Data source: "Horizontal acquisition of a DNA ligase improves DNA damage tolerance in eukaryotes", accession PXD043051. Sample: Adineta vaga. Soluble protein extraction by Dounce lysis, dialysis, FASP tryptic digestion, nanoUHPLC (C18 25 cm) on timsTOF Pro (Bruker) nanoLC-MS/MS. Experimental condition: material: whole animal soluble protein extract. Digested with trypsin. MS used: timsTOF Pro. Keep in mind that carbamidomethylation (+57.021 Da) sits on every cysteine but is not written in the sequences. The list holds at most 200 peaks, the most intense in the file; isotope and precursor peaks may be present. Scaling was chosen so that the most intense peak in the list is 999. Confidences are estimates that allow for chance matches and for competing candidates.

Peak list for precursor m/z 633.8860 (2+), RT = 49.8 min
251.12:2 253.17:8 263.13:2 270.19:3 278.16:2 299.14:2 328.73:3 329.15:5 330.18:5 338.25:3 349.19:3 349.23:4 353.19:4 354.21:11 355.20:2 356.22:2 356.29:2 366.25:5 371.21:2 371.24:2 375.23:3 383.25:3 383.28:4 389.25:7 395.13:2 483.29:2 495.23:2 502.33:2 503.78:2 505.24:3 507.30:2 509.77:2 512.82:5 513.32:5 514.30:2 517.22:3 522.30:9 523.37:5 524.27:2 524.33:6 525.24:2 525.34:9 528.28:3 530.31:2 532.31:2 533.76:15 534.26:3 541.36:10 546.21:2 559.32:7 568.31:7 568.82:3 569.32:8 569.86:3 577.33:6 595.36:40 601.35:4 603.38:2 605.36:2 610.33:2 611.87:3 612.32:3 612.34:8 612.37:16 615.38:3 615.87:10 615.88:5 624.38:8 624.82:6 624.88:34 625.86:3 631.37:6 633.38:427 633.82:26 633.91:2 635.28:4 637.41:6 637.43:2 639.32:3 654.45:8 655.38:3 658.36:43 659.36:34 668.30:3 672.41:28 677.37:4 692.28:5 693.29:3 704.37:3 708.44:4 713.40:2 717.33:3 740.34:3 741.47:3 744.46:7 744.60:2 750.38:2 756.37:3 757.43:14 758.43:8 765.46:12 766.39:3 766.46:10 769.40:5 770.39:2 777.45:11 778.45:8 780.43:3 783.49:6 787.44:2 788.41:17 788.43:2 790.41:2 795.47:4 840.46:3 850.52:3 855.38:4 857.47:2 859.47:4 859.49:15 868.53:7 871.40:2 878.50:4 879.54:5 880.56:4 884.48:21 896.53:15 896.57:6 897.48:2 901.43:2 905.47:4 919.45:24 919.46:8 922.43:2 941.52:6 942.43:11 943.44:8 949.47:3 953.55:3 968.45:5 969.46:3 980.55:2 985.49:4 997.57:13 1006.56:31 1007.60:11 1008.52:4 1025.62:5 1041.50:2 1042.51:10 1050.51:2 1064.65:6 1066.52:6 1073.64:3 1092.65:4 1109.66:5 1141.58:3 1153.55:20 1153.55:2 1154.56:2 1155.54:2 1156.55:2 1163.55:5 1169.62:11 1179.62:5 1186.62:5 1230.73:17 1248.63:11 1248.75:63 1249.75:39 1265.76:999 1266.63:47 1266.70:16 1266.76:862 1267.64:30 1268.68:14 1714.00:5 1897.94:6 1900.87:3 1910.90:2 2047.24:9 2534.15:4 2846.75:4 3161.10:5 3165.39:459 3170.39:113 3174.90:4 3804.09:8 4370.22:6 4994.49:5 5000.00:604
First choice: LRLPDLSTPVR 0.90
PTMs: none; Formula: C56H99N17O16; Monoisotopic mass: 1265.7456 Da; Matched intensity: 23%; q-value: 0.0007; Neutral mass: 1265.757 Da; Order not fixed by the main ion series: L1-R2, P9-V10
Ion assignments: {"253.17": "b2-NH3", "270.19": "b2", "354.21": "y3-NH3", "366.25": "b3-NH3", "383.28": "b3", "559.32": "y5", "595.36": "b5", "624.88": "precursor-H2O 2+", "655.38": "y6-NH3", "672.41": "y6", "708.44": "b6", "787.44": "y7", "795.47": "b7", "868.53": "a8", "878.50": "b8-H2O", "884.48": "y8", "896.53": "b8", "980.55": "y9-NH3", "997.57": "y9", "1064.65": "a10", "1092.65": "b10", "1266.76": "precursor"}
Probable second peptide in the scan: QIQLEIPLRR (2+), giving b4 483.29, y4 541.36, b5 612.34, y5 654.45, y6 783.49, y7 896.57